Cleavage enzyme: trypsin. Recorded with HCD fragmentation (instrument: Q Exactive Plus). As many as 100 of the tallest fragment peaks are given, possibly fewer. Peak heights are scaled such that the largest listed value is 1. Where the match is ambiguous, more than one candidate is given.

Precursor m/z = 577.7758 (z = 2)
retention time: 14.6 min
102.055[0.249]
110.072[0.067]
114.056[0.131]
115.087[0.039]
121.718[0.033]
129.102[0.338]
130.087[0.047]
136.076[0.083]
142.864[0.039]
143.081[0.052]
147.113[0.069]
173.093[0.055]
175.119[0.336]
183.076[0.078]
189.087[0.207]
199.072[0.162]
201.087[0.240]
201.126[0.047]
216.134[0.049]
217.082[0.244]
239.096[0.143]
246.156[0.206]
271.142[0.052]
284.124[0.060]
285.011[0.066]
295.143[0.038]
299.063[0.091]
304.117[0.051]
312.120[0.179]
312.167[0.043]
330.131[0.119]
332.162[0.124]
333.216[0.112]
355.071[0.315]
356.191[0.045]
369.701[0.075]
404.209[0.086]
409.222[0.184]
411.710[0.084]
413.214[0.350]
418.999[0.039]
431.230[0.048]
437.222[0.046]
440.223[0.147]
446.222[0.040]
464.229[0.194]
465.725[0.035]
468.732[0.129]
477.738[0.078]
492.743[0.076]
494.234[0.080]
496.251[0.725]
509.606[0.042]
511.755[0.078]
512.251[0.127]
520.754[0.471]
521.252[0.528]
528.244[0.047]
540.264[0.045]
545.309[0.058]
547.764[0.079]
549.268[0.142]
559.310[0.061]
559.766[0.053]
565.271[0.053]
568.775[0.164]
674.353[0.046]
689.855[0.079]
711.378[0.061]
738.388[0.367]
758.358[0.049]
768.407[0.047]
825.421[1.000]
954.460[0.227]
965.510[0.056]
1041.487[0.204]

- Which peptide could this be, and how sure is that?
  (+42.01)-ASESK(+114.04)SYAR
Confidence in the match: 99%

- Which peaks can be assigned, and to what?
  102.055 -> imm E | 114.056 -> b1 | 136.076 -> imm Y | 173.093 -> a2 | 175.119 -> y1 | 183.076 -> b2-H2O | 189.087 -> internal SE-CO | 199.072 -> internal SE-H2O | 201.087 -> b2 | 217.082 -> internal SE | 246.156 -> y2 | 312.120 -> b3-H2O | 330.131 -> b3 | 369.701 -> y5++ | 404.209 -> y6-H2O++ | 409.222 -> y3 | 413.214 -> y6++ | 468.732 -> y7-H2O++ | 477.738 -> y7++ | 496.251 -> y4 | 512.251 -> y8-H2O++ | 521.252 -> y8++ | 568.775 -> precursor-H2O++ | 738.388 -> y5 | 825.421 -> y6 | 954.460 -> y7 | 1041.487 -> y8

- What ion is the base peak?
  m/z 825.421 = y6; the last 6 residues (SKSYAR), charge 1+.

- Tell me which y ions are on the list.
  y1, y2, y3, y4, y5, y6, y7 and y8.

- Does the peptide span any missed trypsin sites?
  None were missed.

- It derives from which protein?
  Leucine--tRNA ligase, cytoplasmic (At1g09620, F4I116), residues 2 to 10; it is shared, with other genes numbering 4.